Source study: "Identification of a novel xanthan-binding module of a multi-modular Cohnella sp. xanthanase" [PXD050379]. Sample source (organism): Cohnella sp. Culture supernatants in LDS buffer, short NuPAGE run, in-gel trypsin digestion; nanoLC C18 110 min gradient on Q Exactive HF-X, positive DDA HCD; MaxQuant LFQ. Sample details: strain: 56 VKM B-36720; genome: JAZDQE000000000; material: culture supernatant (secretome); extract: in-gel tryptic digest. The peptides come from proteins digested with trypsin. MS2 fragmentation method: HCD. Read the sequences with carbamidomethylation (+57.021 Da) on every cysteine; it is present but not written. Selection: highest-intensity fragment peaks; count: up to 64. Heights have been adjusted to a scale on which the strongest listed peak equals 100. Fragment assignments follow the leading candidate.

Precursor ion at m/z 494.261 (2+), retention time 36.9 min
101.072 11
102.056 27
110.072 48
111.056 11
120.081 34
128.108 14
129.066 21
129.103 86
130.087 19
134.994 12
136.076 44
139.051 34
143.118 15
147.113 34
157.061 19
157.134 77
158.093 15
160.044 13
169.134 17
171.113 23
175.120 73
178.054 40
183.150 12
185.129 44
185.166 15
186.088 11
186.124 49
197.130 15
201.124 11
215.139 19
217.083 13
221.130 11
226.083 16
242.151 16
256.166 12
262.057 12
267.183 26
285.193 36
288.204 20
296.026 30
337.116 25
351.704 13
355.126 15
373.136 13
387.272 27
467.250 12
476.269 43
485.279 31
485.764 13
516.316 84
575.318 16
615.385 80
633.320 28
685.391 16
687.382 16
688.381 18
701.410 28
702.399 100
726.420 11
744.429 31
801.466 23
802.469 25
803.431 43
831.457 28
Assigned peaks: imm(E) at 102.06, a2 at 129.07, b2-H2O at 139.05, b2 at 157.06, y1-NH3 at 158.09, y1 at 175.12, b3-H2O at 226.08, y2 at 288.20, b4-H2O at 355.13, b4 at 373.14, y3 at 387.27, y4 at 516.32, y5 at 615.39, y6-H2O at 726.42, y6 at 744.43, y7 at 831.46
Rank 1: [Acetyl]-GGSEVEVIR [uncertain]; alternatively [Acetyl]-GGSEVEVLR [outside chance]
The I/L forms fit the peaks equally well.